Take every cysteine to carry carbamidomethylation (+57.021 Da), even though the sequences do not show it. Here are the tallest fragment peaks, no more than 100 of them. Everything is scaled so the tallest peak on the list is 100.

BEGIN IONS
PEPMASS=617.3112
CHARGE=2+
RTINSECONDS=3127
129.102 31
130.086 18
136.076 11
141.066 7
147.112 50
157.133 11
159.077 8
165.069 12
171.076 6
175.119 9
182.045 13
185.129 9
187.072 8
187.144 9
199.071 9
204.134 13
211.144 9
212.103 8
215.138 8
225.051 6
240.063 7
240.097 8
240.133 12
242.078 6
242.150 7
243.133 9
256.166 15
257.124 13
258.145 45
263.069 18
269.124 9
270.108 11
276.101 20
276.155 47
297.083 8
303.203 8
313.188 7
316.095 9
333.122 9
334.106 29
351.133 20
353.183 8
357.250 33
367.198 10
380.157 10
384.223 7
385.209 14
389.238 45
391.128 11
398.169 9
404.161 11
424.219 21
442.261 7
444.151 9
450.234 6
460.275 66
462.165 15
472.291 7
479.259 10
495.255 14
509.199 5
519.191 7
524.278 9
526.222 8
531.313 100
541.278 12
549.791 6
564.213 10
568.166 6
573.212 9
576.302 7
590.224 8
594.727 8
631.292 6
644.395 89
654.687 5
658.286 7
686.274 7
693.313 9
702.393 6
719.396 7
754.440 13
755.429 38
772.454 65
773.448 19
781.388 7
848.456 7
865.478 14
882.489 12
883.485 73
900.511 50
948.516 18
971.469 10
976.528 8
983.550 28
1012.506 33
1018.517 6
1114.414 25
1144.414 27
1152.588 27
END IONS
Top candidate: unidentified
Observed mass: 1232.608 Da

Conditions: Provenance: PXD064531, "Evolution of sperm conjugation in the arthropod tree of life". Sample details: organism: Cuerna striata; material: spermatostyles (pooled from several males); extract: SDS-PAGE gel slice, in-gel tryptic digest; fraction: gel slice 3. Peptides were generated by digestion with trypsin. The instrument was Orbitrap Fusion Lumos.